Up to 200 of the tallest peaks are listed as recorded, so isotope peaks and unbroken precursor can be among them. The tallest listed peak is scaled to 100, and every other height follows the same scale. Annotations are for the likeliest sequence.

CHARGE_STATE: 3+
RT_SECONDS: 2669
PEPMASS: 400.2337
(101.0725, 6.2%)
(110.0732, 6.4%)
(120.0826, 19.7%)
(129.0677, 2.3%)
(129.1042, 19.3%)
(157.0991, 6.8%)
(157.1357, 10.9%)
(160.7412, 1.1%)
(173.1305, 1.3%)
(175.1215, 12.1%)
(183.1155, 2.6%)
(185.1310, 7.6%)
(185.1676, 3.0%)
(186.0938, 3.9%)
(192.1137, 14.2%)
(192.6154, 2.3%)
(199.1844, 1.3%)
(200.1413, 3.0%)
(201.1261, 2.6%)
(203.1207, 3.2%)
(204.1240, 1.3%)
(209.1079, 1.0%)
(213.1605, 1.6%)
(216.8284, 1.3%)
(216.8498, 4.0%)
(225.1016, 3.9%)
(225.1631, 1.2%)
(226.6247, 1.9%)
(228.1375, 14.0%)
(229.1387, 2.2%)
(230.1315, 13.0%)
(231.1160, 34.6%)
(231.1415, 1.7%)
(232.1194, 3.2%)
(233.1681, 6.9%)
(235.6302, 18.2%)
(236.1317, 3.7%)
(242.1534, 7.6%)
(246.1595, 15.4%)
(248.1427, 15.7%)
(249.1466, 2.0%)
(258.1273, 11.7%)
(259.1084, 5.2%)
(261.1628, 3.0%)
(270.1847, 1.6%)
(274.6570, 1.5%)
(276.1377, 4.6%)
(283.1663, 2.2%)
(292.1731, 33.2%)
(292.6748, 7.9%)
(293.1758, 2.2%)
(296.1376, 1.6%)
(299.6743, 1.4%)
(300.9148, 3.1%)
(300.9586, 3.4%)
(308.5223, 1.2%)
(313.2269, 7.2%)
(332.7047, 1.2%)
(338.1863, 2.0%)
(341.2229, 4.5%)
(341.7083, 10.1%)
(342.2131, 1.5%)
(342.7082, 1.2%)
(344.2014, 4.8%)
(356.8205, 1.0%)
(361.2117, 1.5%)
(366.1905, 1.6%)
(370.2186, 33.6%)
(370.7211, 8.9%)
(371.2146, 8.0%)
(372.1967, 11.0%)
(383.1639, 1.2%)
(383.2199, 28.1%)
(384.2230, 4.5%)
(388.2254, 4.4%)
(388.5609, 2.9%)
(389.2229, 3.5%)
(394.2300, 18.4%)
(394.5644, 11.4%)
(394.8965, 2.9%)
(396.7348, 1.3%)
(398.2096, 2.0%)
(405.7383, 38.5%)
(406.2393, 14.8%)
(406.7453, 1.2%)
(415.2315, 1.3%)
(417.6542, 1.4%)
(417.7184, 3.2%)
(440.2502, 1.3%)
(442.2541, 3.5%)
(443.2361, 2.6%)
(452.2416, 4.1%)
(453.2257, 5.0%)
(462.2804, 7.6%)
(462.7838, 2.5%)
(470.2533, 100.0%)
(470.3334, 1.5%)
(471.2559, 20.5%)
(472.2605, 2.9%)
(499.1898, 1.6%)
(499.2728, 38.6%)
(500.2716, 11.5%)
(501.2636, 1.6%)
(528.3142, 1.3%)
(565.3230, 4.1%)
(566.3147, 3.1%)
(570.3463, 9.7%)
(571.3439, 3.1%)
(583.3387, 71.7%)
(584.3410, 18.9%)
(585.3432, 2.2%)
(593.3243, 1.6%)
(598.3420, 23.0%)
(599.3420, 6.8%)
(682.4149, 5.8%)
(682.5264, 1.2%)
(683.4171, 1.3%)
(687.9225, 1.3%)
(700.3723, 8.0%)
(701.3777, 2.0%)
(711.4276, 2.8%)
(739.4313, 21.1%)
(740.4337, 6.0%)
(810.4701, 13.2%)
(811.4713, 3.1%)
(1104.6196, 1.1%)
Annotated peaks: 175.1215 y1 +R; 246.1595 y2 +A; 383.2199 y3 +H; 192.1137 y3++; 470.2533 y4 +S; 235.6302 y4++; 583.3387 y5 +L; 292.1731 y5++; 682.4149 y6 +V; 341.7083 y6++; 739.4313 y7 +G; 370.2186 y7++; 810.4701 y8 +A; 405.7383 y8++; 462.2804 y9++ +L; 308.5223 y9+++; 276.1377 b2 +QF; 389.2229 b3 +L; 366.1905 y3-NH3; 452.2416 y4-H2O; 453.2257 y4-NH3; 226.6247 y4-H2O++; 565.3230 y5-H2O; 566.3147 y5-NH3; 283.1663 y5-H2O++; 332.7047 y6-H2O++; 361.2117 y7-H2O++; 396.7348 y8-H2O++; 258.1273 b2-H2O; 259.1084 b2-NH3; 371.2146 b3-H2O; 372.1967 b3-NH3; 442.2541 b4-H2O; 443.2361 b4-NH3; 499.2728 b5-H2O; 598.3420 b6-H2O; 711.4276 b7-H2O; 101.0725 a1; 248.1427 a2; 394.2300 parent-H2O+++; 129.0677 int(AG); 129.1042 int(GV-CO); 157.0991 int(GV); 157.1357 int(LA-CO); 173.1305 int(LS-CO); 183.1155 int(LS-H2O); 185.1310 int(LA); 185.1676 int(VL-CO); 201.1261 int(LS); 209.1079 int(HA); 213.1605 int(VL); 225.1016 int(SH); 228.1375 int(AGV); 233.1681 int(FL-CO); 242.1534 int(LAG); 261.1628 int(FL); 270.1847 int(GVL); 296.1376 int(SHA); 338.1863 int(LSH); 341.2229 int(LAGV); 110.0732 imm. H; 120.0826 imm. F; 192.6154 y3++ isotope; 229.1387 int(AGV) isotope; 236.1317 y4++ isotope; 249.1466 a2 isotope; 292.6748 y5++ isotope; 293.1758 y5++ 2nd isotope; 342.2131 y6++ isotope; 370.7211 y7++ isotope; 384.2230 y3 isotope; 394.5644 parent-H2O+++ isotope; 394.8965 parent-H2O+++ 2nd isotope; 406.2393 y8++ isotope; 462.7838 y9++ isotope; 471.2559 y4 isotope; 472.2605 y4 2nd isotope; 500.2716 b5-H2O isotope; 584.3410 y5 isotope; 585.3432 y5 2nd isotope; 599.3420 b6-H2O isotope; 683.4171 y6 isotope; 740.4337 y7 isotope; 811.4713 y8 isotope
First choice: QFLAGVLSHAR
Conf.: high
Mods: none | Chemical formula: C54H87N17O14 | Intensity explained: 85% | Cleavages seen: 9 of 10 | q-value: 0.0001 | Stretches of unproven order: Q1-F2

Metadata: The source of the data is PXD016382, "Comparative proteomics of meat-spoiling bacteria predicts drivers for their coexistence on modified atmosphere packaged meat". Conditions of this sample: material: bacterial cells; medium: meat simulation medium; time: exponential growth phase. Proteins were proteolysed with trypsin. Run on Q Exactive HF-X, fragmented with HCD.